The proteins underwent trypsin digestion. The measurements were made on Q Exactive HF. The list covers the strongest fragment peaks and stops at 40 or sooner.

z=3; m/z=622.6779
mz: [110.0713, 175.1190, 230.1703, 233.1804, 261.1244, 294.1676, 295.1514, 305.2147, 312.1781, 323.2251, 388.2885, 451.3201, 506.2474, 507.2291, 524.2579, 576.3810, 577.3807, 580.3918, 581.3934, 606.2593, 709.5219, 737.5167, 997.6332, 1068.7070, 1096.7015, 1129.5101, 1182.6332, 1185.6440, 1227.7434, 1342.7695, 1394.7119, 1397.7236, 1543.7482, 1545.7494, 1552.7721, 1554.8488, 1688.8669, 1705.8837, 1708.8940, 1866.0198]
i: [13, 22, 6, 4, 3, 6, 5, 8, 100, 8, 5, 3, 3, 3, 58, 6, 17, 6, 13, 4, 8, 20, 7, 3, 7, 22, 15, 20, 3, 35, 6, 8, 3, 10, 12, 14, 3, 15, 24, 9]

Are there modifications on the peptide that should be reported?
Yes. To be listed: a TMTpro tag on the N-terminus and a TMTpro tag on K1.

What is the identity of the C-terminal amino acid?
It is arginine (R).

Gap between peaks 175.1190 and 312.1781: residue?
The two peaks differ by 137.0591; this matches histidine (H), residue mass 137.0589.

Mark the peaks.
imm(H) 110.0713
y1 175.1190
internal PY 261.1244
y2-H2O 294.1676
y2-NH3 295.1514
whole tag 305.2147
y2 312.1781
y4-H2O 506.2474
y4-NH3 507.2291
y4 524.2579
internal PYVMD 606.2593
a1 709.5219
b1 737.5167
b3 997.6332
a4 1068.7070
b4 1096.7015
y9 1129.5101
b5 1227.7434
b6 1342.7695
b8 1554.8488
p 1866.0198

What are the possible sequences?
[TMTpro]-K[TMTpro]PYVMDPDHR
Confidence: firm